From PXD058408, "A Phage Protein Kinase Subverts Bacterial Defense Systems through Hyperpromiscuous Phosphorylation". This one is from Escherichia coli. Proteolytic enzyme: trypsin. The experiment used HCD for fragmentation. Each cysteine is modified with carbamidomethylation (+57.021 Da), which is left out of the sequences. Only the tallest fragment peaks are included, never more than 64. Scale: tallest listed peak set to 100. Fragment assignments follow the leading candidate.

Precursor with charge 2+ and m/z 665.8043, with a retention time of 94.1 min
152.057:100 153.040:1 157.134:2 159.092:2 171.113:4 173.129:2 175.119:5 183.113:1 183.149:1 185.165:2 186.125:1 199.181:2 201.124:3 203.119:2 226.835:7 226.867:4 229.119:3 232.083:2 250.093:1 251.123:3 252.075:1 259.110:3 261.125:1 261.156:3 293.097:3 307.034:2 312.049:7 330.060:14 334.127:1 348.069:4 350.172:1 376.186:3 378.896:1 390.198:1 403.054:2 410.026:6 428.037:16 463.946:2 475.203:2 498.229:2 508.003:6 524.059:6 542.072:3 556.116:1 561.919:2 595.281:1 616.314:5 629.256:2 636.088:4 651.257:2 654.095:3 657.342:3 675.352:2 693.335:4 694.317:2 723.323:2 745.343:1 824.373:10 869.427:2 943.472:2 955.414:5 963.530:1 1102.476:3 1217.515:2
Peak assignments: y1 (175.119); a2 (201.124); b2 (229.119); b3 (376.186); y5 (693.335); y6 (824.373); y7 (955.414); y8 (1102.476); y9 (1217.515)
Assignment: LDFMMQEFNR
Confidence: 0.90
Mods: none; Chemical formula: C58H87N15O17S2; Calculated mass: 1329.5846 Da; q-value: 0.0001; Source protein: Endoribonuclease YicC (yicC, P23839); Organism: Escherichia coli; Measured neutral mass: 1329.594 Da